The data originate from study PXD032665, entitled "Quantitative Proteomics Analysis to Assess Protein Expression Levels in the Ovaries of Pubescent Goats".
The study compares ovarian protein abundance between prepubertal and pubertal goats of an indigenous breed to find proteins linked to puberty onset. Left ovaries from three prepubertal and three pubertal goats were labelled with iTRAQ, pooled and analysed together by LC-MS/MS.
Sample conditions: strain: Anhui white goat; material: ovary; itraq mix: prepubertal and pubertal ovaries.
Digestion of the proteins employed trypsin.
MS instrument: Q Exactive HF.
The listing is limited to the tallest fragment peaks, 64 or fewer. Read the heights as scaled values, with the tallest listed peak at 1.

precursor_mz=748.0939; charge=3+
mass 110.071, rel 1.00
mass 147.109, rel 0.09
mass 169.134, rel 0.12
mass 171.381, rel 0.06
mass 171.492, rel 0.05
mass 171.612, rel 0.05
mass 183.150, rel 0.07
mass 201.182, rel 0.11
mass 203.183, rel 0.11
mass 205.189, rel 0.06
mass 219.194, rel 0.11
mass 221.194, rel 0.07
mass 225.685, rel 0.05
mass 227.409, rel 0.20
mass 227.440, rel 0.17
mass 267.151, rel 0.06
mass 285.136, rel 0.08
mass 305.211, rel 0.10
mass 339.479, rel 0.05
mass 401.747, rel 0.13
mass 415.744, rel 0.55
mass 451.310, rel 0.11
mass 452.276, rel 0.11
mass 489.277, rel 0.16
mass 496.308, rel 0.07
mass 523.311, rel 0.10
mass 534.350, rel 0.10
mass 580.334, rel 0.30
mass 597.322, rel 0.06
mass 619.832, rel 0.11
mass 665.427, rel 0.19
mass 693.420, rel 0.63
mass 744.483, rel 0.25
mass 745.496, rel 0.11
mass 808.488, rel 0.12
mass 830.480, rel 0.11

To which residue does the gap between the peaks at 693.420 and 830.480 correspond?
The gap comes to 137.060. The residue that fits is histidine (H), residue mass 137.059.

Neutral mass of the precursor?
From (m/z − 1.00728) × 3 we get 2241.260 Da.

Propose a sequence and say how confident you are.
[iTRAQ8plex]-FAGLHFFNPVPLM[Oxidation]K[iTRAQ8plex]
Reliability: near certain
Other possibilities: none in contention

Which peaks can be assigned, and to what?
y1 +K[iTRAQ8plex]: 451.310
y4 +PLM[Oxidation]: 808.488
b1 +[iTRAQ8plex]-F: 452.276
b2 +A: 523.311
b3 +G: 580.334
b4 +L: 693.420
b5 +H: 830.480
b5++: 415.744
b6++ +F: 489.277
b8++ +FN: 619.832
y2-CH4SO: 534.350
a4: 665.427
int. HF: 285.136
imm H: 110.071
tag ion: 305.211

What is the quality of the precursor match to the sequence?
Error in ppm: +0.2 (calculated m/z 748.0937).

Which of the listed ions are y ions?
y1 and y4.

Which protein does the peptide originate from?
Hydroxyacyl-coenzyme A dehydrogenase, mitochondrial (A0A8C2PLV1), residues 166 to 179; the same sequence is also encoded elsewhere (other genes: 1).